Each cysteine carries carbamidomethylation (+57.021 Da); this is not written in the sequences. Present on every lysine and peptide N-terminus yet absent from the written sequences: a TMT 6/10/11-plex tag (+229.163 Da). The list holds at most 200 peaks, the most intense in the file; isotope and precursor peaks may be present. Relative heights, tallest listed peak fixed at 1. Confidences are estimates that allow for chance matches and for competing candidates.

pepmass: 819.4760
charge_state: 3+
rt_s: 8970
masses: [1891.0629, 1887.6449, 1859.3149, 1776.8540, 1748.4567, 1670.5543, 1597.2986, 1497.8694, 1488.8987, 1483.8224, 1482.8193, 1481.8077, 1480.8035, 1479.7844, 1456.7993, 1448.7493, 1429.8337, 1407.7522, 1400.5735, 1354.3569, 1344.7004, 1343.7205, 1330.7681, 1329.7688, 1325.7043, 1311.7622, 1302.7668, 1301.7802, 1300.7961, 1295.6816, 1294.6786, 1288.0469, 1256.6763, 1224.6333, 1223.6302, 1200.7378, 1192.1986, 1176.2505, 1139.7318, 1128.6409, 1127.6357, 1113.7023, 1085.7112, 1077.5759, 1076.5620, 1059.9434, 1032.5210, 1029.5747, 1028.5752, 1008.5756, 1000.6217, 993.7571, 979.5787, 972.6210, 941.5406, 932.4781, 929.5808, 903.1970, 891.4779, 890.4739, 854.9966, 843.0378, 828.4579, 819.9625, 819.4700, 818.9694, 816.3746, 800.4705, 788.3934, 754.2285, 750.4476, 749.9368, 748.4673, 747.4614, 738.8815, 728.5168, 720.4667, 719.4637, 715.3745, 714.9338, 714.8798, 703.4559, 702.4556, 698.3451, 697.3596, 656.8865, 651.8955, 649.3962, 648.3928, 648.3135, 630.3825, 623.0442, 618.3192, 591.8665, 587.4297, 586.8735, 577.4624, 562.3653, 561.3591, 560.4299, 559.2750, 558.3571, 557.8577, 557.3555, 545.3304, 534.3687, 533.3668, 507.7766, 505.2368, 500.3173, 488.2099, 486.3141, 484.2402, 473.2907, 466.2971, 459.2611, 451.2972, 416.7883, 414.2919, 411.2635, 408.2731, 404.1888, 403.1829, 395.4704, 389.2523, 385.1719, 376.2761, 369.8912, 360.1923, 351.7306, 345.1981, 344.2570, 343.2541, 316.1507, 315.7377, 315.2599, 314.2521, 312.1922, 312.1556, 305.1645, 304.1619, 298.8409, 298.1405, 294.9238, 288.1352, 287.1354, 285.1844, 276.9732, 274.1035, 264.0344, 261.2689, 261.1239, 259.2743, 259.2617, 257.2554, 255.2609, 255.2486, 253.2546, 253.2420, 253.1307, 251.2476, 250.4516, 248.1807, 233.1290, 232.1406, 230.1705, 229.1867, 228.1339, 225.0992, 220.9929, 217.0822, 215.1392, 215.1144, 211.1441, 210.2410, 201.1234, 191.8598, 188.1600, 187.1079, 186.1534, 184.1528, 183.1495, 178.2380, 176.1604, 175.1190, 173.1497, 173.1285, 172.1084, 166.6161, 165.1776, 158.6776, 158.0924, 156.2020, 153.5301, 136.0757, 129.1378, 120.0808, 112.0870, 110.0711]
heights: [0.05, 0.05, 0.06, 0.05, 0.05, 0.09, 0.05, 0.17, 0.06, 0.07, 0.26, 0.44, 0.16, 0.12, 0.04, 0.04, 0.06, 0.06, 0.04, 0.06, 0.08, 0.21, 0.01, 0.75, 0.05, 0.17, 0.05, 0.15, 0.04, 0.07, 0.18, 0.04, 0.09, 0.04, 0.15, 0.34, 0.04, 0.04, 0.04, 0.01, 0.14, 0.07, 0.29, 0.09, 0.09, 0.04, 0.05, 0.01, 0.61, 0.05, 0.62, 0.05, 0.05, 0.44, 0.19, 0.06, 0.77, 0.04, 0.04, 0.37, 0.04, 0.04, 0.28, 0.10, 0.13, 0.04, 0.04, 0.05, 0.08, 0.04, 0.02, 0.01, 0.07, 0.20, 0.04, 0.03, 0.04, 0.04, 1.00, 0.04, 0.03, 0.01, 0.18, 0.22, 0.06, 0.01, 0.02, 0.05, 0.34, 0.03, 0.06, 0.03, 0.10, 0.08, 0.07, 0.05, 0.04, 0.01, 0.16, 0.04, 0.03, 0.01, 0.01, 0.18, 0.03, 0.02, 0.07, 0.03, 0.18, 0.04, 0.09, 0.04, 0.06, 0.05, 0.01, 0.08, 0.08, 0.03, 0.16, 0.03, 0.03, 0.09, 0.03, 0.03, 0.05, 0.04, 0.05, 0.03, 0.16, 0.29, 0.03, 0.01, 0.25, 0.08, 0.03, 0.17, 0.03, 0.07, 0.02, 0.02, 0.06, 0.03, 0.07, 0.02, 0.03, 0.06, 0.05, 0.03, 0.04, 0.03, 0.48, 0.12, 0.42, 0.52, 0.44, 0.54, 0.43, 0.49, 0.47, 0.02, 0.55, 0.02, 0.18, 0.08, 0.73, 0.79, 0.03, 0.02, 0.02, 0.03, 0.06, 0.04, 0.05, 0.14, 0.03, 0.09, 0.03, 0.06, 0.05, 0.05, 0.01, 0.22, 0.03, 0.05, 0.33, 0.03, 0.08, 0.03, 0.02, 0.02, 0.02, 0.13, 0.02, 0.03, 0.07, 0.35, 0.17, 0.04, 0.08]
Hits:
* KDLNALSEVSIIPITGDGR, firm
Mods: only the fixed ones
Calculated mass: 2455.4052 Da
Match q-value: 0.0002
Organism: Mytilus galloprovincialis
Observed mass: 2455.406 Da
Marked peaks:
immonium R-NH3 112.0870
tag reporter 129.1378
y1-NH3 158.0924
internal LS-CO 173.1285
y1 175.1190
internal IP-CO 183.1495
internal IP-CO isotope 184.1528
internal VS 187.1079
internal LS 201.1234
internal IP 211.1441
y2-NH3 215.1144
internal IT 215.1392
internal SE 217.0822
internal LN 228.1339
whole tag 230.1705
y2 232.1406
internal TGD 274.1035
internal SEV-H2O 298.1405
internal PIT 312.1922
internal SEV 316.1507
b2 2+ 351.7306
internal SEVS 403.1829
y4 404.1888
b3 2+ 408.2731
internal SIIP 411.2635
internal PITGD 484.2402
y5-NH3 488.2099
y5 505.2368
b6 2+ 557.3555
b6 2+ isotope 557.8577
b1 587.4297
b7-H2O 2+ 591.8665
y6 618.3192
y7-H2O 697.3596
y7-NH3 698.3451
b2 702.4556
b2 isotope 703.4559
b9 2+ 714.9338
y7 715.3745
b10-NH3 2+ 749.9368
y8 828.4579
b4 929.5808
y9 941.5406
a5 972.6210
b5 1000.6217
y10 1028.5752
y10 isotope 1029.5747
a6 1085.7112
b6 1113.7023
y11 1127.6357
y11 isotope 1128.6409
b7 1200.7378
y12 1256.6763
a8 1301.7802
b8-H2O 1311.7622
y13-H2O 1325.7043
b8 1329.7688
b8 isotope 1330.7681
y13 1343.7205
y14 1456.7993
b10-H2O 1497.8694
Likely also present: LAFSVPYVVQER (2+), giving y2 304.1619, b2 414.2919, b3 561.3591, b4 648.3928, b5 747.4614, y7 890.4739, y11 1294.6786

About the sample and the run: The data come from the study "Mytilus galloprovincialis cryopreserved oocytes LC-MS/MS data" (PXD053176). The origin of the sample is Mytilus galloprovincialis. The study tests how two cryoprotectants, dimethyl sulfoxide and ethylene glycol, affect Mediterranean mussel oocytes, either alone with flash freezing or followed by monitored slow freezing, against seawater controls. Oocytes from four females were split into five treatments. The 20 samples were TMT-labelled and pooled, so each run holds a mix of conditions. Conditions of this sample: material: oocytes; multiplexed conditions: seawater control, DMSO 1.5 M, ethylene glycol 1.5 M, each cryoprotectant with flash freezing or monitored slow freezing; fraction: 6. Digested with trypsin. Spectrometer: LTQ Orbitrap Elite.